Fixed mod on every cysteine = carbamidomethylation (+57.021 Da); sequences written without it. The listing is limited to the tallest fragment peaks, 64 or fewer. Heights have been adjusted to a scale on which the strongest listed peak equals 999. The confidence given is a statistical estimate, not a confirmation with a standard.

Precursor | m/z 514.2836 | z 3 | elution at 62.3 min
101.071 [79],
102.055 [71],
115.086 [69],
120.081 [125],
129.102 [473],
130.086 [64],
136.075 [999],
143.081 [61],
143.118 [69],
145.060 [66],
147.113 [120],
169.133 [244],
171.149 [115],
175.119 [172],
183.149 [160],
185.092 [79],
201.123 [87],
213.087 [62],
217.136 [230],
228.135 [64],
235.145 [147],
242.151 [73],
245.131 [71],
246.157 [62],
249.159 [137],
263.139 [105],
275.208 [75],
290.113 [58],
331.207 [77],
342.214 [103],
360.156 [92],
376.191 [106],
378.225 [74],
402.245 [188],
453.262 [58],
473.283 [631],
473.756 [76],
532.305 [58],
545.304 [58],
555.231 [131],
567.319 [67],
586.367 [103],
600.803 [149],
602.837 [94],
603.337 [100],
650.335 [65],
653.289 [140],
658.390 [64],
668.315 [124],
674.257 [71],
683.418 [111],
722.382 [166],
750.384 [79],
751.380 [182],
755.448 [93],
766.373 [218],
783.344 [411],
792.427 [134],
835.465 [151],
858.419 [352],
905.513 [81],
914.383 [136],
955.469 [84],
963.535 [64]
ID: KVGDITEDPIAAVGR - strong, 90%
PTMs: none | Molecular formula: C66H113N19O23 | Calculated mass: 1539.8257 Da | Precursor mass error: +2.1 ppm | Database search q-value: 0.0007 | Order not fixed by the main ion series: K1-D8, V13-G14
Peak identities: {"102.055": "imm. E", "175.119": "y1", "228.135": "int AVG", "242.151": "int AAV", "331.207": "y3", "342.214": "y7 2+", "402.245": "y4", "473.283": "y5", "586.367": "y6", "683.418": "y7", "858.419": "b8", "955.469": "b9"}

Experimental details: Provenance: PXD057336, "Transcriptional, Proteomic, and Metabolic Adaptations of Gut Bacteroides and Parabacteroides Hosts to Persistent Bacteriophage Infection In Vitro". Proteolysis: trypsin. Peptides were fragmented with HCD and the spectra were recorded on Orbitrap Exploris 480.